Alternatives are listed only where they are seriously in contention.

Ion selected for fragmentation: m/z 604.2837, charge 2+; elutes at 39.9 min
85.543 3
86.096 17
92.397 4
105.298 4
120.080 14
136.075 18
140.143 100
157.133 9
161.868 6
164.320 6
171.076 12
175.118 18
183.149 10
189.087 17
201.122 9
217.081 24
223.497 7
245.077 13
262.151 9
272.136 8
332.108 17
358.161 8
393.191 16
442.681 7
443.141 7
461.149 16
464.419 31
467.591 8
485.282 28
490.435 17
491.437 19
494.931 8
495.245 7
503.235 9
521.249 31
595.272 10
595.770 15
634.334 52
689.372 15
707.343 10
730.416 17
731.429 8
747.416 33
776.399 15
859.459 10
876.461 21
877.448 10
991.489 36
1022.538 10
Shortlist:
* TDDELLQMSR, 0.99
Mods: none
Chemical formula: C48H82N14O20S
Calculated mass: 1206.5551 Da
Order taken from the database: T1-D2
Peak annotations:
mz,ion
86.096,imm L/I
175.118,y1+
189.087,a2+
217.081,b2+
245.077,internal DE
262.151,y2+
332.108,b3+
358.161,internal DEL
393.191,y3+
443.141,b4-H2O+
461.149,b4+
503.235,y4-H2O+
521.249,y4+
595.272,prec-H2O++
595.770,prec-NH3++
634.334,y5+
747.416,y6+
876.461,y7+
991.489,y8+

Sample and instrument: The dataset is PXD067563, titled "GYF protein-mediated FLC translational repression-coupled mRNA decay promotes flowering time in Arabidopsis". Source species: Arabidopsis thaliana. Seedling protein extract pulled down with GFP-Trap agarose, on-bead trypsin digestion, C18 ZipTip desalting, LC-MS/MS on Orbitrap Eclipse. Conditions of this sample: material: seedlings; time: 1 week old; genotype: wild type; treatment: GFP-Trap pull-down; extract: GFP-Trap immunoprecipitate, on-bead digest. The peptides come from proteins digested with trypsin. MS/MS on Orbitrap Eclipse, fragmentation by HCD.